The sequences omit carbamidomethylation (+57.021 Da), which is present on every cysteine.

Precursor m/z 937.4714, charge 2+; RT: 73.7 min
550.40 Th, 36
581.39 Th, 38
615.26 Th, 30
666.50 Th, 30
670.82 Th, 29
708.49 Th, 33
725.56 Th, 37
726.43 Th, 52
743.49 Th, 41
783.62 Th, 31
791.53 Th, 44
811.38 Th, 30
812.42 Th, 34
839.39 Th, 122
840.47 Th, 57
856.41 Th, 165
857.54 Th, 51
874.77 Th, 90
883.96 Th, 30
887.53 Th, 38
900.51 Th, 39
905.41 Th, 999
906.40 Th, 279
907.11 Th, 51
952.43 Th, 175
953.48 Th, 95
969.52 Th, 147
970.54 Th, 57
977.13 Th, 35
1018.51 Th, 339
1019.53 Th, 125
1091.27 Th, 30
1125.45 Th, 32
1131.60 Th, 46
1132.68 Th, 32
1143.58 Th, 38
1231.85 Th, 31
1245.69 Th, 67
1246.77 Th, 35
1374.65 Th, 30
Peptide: AWELENLLPEEFVER
Match probability: 90%
Not ruled out: none
Modified residues: none; Elemental formula: C86H128N20O27; Measured neutral mass: 1872.928 Da; Order not shown by the fragments: A1-L4, P9-E11, F12-R15
Peak labels:
550.40	y4
905.41	y7
1018.51	y8
1131.60	y9
1245.69	y10
1374.65	y11
856.41	b7
969.52	b8
887.53	y7-H2O
726.43	b6-NH3
839.39	b7-NH3
952.43	b8-NH3
840.47	b7-NH3 isotope
857.54	b7 isotope
906.40	y7 isotope
953.48	b8-NH3 isotope
970.54	b8 isotope
1019.53	y8 isotope
1132.68	y9 isotope
1246.77	y10 isotope

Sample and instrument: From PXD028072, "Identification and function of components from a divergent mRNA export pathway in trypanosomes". Sampled organism(s): Trypanosoma cruzi Dm28c. Recorded for this sample: strain: Dm28c; genotype: wild type. The protease here was trypsin. Analysis was carried out on LTQ Orbitrap XL ETD. Fragment tolerance: 0.5 m/z.